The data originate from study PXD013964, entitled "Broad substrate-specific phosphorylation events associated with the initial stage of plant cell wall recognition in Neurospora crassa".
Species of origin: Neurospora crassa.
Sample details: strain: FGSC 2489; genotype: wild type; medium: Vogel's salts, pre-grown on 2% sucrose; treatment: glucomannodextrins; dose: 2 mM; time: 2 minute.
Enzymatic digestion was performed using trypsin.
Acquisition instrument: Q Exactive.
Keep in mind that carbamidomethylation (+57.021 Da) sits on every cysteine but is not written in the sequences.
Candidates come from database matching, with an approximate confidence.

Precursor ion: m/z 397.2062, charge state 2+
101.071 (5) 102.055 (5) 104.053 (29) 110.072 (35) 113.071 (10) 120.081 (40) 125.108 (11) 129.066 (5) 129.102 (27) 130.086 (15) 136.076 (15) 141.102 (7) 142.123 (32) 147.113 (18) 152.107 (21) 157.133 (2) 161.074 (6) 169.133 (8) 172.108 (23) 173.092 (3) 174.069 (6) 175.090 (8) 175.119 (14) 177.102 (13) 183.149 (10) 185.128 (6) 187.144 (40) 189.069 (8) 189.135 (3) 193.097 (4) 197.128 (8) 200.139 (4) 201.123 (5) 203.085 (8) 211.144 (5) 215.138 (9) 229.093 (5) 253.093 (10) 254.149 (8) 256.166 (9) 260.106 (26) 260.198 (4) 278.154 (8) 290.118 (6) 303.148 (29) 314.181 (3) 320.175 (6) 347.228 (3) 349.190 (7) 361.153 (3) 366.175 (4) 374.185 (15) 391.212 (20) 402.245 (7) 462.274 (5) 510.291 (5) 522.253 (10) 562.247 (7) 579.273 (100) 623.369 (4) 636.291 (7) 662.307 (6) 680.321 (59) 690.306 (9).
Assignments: y5 579.27, y6 680.32, a2 187.14, y2-NH3 303.15, imm M 104.05, int. GMA 260.11, y1-NH3 172.11, y3 391.21, y3-NH3 374.19, y4 522.25, b2 215.14, int. MA-CO 175.09, int. MA 203.09, b2-H2O 197.13, b3-H2O 254.15, int. GM 189.07, y5-NH3 562.25, int. GM-CO 161.07, y2 320.18, int. TGM 290.12, y6-H2O 662.31, int. TGMA 361.15, y1 189.14
Peptide: LTGMAMR(+14.02) (confidence 80%)
Measured neutral mass: 792.398 Da